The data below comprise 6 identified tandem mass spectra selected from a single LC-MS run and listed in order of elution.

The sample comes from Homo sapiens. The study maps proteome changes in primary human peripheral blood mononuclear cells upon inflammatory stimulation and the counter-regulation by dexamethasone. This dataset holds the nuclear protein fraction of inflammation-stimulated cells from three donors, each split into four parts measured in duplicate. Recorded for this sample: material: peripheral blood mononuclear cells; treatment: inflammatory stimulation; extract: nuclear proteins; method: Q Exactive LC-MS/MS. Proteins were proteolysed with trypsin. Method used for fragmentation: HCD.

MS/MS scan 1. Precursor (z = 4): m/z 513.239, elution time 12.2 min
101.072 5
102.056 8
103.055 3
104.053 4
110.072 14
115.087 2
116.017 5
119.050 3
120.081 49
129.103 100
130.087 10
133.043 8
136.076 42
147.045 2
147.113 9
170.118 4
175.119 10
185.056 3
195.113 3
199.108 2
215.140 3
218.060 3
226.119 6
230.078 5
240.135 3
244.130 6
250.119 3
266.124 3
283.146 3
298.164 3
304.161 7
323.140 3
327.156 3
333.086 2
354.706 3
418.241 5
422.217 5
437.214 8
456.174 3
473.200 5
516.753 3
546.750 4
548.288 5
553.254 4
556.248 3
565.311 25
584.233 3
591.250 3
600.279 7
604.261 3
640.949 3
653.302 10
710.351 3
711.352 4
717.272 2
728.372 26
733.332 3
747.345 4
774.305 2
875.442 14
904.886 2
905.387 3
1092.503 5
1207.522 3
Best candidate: IKDNDKEDGC[Carbamidomethyl]FYFRDK (99%)
Monoisotopic mass: 2048.9262 Da; Backbone bonds with an ion: 8 of 15; Residues the ladder does not order: I1-K2, D3-E7, G9-C10, R14-D15
Annotated peaks: imm E 102.056, imm F 120.081, y1-H2O 129.103, y1-NH3 130.087, imm C(cam) 133.043, imm Y 136.076, y1 147.113, GC[Carbamidomethyl] internal 218.060, DN internal 230.078, y2-H2O 244.130, DGC[Carbamidomethyl] internal 333.086, y3 418.241, b7++ 422.217, KDND internal 473.200, y8++ 546.750, y4-NH3 548.288, y4 565.311, y9++ 604.261, y5-NH3 711.352, y5 728.372, y6 875.442, y14++ 904.886, y14++ isotope 905.387, y8 1092.503, y9 1207.522

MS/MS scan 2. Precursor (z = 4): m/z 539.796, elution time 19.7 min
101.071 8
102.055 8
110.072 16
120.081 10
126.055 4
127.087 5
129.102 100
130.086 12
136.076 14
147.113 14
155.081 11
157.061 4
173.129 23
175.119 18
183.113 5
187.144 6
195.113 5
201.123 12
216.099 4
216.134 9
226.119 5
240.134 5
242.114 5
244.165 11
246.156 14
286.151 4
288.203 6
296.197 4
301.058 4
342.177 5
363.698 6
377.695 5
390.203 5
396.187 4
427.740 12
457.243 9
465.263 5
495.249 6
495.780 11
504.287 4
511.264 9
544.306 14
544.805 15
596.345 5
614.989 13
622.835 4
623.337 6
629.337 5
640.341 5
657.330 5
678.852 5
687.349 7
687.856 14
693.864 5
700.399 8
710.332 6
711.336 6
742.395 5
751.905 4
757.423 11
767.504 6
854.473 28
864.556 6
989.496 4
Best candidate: LSLPGSSKSETSKPGPSGLQAK (90%)
Monoisotopic mass: 2155.1485 Da; Backbone bonds with an ion: 7 of 21; Residues the ladder does not order: L1-S2, P4-K8, S9-K13, P16-A21
Annotated peaks: imm Q 101.071, imm E 102.055, y1-H2O 129.102, y1-NH3 130.086, y1 147.113, a2 173.129, b2-H2O 183.113, b2 201.123, PGS internal 242.114, b3-H2O 296.197, PGPSG internal 396.187, y9++ 427.740, PGSSK internal 457.243, y19+++ 614.989, y14++ 693.864, y7 700.399, y8 757.423, y9 854.473

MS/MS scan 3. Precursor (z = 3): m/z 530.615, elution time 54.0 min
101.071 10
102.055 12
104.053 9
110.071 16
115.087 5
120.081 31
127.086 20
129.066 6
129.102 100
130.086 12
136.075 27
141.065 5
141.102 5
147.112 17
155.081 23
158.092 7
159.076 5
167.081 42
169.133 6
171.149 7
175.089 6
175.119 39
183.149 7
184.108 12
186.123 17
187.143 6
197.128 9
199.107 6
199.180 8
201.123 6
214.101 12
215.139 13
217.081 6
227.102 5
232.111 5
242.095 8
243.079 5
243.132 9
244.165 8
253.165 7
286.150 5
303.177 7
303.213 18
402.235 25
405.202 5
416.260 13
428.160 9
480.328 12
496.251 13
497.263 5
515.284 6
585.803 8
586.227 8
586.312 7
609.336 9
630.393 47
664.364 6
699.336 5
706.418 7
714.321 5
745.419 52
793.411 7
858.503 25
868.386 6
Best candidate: QMADTGKLN[Deamidated]TLLQR (90%)
Monoisotopic mass: 1588.8243 Da; Backbone bonds with an ion: 6 of 13; Residues the ladder does not order: Q1-K7, T10-L11
Annotated peaks: a1 101.071, imm M 104.053, y1-NH3 158.092, y1 175.119, a2 232.111, b2-H2O 242.095, b2-NH3 243.079, y2-NH3 286.150, y2 303.177, y3 416.260, b4-H2O 428.160, b6-H2O 586.227, y5 630.393, b7-H2O 714.321, y6 745.419, y7 858.503

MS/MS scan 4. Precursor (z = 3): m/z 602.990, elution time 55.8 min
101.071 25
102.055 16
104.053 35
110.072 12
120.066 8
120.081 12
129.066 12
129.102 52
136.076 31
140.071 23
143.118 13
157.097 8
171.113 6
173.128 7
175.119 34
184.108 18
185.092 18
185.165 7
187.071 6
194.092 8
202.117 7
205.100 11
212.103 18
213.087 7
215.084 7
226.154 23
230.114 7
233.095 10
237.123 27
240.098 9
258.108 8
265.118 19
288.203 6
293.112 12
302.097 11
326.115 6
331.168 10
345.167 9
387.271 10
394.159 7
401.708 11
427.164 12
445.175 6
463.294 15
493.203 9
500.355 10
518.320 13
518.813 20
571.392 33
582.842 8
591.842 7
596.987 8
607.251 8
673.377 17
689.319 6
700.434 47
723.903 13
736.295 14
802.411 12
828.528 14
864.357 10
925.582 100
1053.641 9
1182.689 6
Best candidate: QTMTYEQPKEAIVIR (90%)
Monoisotopic mass: 1805.9346 Da; Backbone bonds with an ion: 13 of 14; Residues the ladder does not order: Q1-T2
Annotated peaks: a1 101.071, imm E 102.055, imm M 104.053, imm Y 136.076, y1 175.119, a2 202.117, TM-CO internal 205.100, b2-H2O 212.103, b2-NH3 213.087, TM-H2O internal 215.084, PK internal 226.154, b2 230.114, TM internal 233.095, TY-CO internal 237.123, EQ-H2O internal 240.098, EQ internal 258.108, TY internal 265.118, y2 288.203, YE internal 293.112, y3 387.271, TYE internal 394.159, b4-NH3 445.175, y8++ 463.294, y4 500.355, y9-H2O++ 518.320, y9-NH3++ 518.813, y5 571.392, y10-H2O++ 582.842, y10++ 591.842, parent-H2O+++ 596.987, b5-H2O 607.251, y11++ 673.377, y6 700.434, y12++ 723.903, b6-H2O 736.295, y7 828.528, b7-H2O 864.357, y8 925.582, y9 1053.641, y10 1182.689

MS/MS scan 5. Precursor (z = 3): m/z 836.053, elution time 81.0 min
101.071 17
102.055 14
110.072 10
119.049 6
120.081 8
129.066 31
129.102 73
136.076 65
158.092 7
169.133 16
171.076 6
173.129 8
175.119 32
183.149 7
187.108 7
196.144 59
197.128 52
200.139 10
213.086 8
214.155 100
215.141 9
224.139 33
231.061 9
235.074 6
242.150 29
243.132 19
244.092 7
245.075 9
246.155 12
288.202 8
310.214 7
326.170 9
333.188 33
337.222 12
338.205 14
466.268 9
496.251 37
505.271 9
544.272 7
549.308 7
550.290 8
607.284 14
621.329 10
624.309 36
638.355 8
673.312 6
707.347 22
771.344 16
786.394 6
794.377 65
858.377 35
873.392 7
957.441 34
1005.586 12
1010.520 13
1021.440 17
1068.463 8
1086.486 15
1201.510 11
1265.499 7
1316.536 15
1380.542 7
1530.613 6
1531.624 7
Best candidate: QIIETAKQDVDDEYSM[Oxidation]QYSAR (99%)
Monoisotopic mass: 2505.1329 Da; Backbone bonds with an ion: 11 of 20; Residues the ladder does not order: Q1-I2, I3-V10, D12-E13
Annotated peaks: a1 101.071, imm E 102.055, imm Y 136.076, y1-NH3 158.092, y1 175.119, AK internal 200.139, a2 214.155, IE-CO internal 215.141, b2-H2O 224.139, DD internal 231.061, SM[Oxidation] internal 235.074, b2 242.150, IE internal 243.132, QD internal 244.092, DE internal 245.075, y2 246.155, y3 333.188, b3-H2O 337.222, b3-NH3 338.205, b4-H2O 466.268, y4 496.251, b9-H2O++ 505.271, y5-NH3 607.284, y5 624.309, b6-H2O 638.355, y6-CH4SO 707.347, y6 771.344, y7-CH4SO 794.377, y7 858.377, y8-CH4SO 957.441, b9-NH3 1010.520, y8 1021.440, y9-CH4SO 1086.486, y10-CH4SO 1201.510, y10 1265.499, y11-CH4SO 1316.536, y11 1380.542

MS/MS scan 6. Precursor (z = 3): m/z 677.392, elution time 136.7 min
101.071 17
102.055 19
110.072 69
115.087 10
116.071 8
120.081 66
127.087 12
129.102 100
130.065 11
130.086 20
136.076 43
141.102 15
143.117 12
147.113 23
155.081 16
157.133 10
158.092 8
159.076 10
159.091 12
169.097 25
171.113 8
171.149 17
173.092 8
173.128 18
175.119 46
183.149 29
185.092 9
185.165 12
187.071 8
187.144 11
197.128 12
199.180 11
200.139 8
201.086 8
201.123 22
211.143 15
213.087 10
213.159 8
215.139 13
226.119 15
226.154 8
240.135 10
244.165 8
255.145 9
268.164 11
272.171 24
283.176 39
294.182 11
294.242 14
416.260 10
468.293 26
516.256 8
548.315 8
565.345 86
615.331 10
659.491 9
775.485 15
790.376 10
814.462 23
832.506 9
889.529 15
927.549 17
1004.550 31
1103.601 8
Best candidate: KLTVSVGEIVN[Deamidated]GGPLPPVPR (99%)
Monoisotopic mass: 2029.1572 Da; Backbone bonds with an ion: 10 of 19; Residues the ladder does not order: K1-E8, P14-L15, P17-V18
Annotated peaks: imm E 102.055, y1-NH3 158.092, y1 175.119, y2-NH3 255.145, GPL internal 268.164, y2 272.171, y5++ 283.176, PPV internal 294.182, y4 468.293, y5-NH3 548.315, y5 565.345, y7 775.485, b8 814.462, y8 832.506, y9 889.529, b9 927.549, y10 1004.550